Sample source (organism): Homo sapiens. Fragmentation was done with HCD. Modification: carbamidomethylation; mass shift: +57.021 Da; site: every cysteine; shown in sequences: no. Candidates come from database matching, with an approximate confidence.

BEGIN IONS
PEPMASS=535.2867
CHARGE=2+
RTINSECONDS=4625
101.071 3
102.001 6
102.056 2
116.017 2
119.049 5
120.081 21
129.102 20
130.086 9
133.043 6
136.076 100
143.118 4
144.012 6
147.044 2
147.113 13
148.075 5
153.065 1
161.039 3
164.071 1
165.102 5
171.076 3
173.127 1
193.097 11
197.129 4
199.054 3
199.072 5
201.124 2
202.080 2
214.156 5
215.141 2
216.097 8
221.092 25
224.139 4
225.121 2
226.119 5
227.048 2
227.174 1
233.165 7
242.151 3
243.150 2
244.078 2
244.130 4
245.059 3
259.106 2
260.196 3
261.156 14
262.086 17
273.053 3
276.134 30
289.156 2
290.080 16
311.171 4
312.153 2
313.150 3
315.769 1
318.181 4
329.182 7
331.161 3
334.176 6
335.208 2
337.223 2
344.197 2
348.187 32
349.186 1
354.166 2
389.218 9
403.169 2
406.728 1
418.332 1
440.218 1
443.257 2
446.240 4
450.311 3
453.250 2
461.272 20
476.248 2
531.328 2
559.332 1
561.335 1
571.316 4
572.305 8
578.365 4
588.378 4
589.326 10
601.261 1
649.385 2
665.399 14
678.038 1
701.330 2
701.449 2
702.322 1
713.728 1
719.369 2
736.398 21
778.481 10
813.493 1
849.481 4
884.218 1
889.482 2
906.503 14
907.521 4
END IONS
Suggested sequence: YGLFQISNK [near certain, 99%]
Mods: none
Elemental formula: C50H76N12O14
Monoisotopic mass: 1068.5604 Da
Measured neutral mass: 1068.559 Da
Identified fragments: immonium Q = 101.071, immonium F = 120.081, y1-H2O = 129.102, y1-NH3 = 130.086, immonium Y = 136.076, y1 = 147.113, internal IS-CO = 173.127, a2 = 193.097, internal IS = 201.124, internal SN = 202.080, internal QI-CO = 214.156, b2 = 221.092, internal QI = 242.151, y2-NH3 = 244.130, y2 = 261.156, internal FQ = 276.134, internal QIS-H2O = 311.171, internal GLF = 318.181, internal QIS = 329.182, y3-NH3 = 331.161, b3 = 334.176, y3 = 348.187, internal LFQ = 389.218, y4-H2O = 443.257, internal GLFQ = 446.240, y4 = 461.272, internal FQIS = 476.248, y5-H2O = 571.316, y5-NH3 = 572.305, y5 = 589.326, y6-NH3 = 719.369, y6 = 736.398, y7 = 849.481, y8-NH3 = 889.482, y8 = 906.503